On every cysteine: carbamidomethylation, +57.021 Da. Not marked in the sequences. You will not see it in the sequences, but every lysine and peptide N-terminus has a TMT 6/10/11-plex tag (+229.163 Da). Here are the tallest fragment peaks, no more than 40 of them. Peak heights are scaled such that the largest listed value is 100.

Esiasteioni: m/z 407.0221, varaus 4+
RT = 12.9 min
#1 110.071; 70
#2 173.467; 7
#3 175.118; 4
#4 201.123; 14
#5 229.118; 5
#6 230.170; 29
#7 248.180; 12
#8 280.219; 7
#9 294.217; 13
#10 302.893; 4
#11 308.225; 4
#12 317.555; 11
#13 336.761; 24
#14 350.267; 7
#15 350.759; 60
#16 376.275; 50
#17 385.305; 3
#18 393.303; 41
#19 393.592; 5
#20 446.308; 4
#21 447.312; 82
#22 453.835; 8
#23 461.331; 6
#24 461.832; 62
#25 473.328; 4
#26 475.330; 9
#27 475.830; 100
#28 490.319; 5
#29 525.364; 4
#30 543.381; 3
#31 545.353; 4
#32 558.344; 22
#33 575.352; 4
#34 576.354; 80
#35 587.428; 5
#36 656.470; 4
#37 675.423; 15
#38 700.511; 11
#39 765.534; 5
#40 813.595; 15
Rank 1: KIIHVEAK, near certain, 99%
Modified residues: only the fixed ones
Chemical formula: C67[13C]12H136N15[15N]3O17
Backbone bonds with an ion: 7 of 7
Protein: MAP kinase kinase-like protein (CTHT_0051090, G0SDA6)
Residues: 89-96
Taxon: Chaetomium thermophilum
Precursor neutral mass: 1624.059 Da
Order not shown by the fragments: none
Assignments:
| m/z | ion |
|---|---|
| 110.071 | imm(H) |
| 201.123 | VE-28 internal |
| 229.118 | VE internal |
| 230.170 | intact tag |
| 294.217 | b(1)(2+) |
| 317.555 | b(4)(3+) |
| 350.759 | b(2)(2+) |
| 376.275 | y(1) |
| 393.592 | b(6)(3+) |
| 447.312 | y(2) |
| 475.830 | b(4)(2+) |
| 525.364 | b(5)(2+) |
| 558.344 | y(3)-18 |
| 576.354 | y(3) |
| 587.428 | b(1) |
| 675.423 | y(4) |
| 700.511 | b(2) |
| 813.595 | b(3) |

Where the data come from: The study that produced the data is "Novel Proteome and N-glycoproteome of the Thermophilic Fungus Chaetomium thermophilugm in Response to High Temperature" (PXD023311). The sample derives from Thermochaetoides thermophila. Enzyme: trypsin. Mass spectrometer Q Exactive Plus, fragmentation HCD.